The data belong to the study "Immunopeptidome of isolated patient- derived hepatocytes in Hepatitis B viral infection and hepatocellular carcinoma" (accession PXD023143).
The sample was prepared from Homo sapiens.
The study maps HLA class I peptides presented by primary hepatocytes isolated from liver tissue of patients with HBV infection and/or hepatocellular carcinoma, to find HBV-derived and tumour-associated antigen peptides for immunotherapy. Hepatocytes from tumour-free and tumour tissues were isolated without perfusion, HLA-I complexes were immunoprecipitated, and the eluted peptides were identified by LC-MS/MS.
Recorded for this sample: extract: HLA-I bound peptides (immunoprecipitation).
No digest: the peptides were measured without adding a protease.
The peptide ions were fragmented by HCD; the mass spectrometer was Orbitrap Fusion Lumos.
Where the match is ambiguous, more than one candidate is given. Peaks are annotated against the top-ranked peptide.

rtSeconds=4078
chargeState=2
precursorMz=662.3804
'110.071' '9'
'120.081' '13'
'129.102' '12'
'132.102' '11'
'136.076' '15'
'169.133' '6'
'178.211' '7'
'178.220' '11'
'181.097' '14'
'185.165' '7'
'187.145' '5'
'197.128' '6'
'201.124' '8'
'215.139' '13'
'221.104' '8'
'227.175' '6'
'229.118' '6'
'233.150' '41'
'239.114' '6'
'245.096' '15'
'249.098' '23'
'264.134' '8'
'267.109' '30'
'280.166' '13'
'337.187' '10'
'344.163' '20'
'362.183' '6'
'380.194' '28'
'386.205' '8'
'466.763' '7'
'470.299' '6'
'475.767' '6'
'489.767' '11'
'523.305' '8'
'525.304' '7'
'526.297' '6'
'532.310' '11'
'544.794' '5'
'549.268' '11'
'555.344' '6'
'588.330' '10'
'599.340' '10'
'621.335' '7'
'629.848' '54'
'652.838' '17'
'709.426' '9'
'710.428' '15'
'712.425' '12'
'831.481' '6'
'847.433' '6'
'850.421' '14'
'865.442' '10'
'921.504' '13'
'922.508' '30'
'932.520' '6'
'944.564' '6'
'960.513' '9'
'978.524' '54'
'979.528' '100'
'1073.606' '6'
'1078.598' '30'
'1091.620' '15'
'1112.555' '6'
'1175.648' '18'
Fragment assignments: 978.524 [b8]; 233.150 [y2]; 267.109 [b2]; 380.194 [b3]; 249.098 [b2-H2O]; 1091.620 [b9]; 215.139 [y2-H2O]; 489.767 [b8 2+]; 132.102 [y1]; 865.442 [b7]; 110.071 [imm H]; 960.513 [b8-H2O]; 944.564 [y8]; 239.114 [a2]; 1073.606 [b9-H2O]; 847.433 [b7-H2O]; 362.183 [b3-H2O]; 831.481 [y7]; 470.299 [KDII internal]
Suggested sequence: EHLLEKDIITL
Certainty: 99%
Formula: C60H102N14O19
Calculated mass: 1322.7446 Da
Matched intensity: 33%
Protein: Caspase-2 (CASP2, P42575)
Residues: 58-68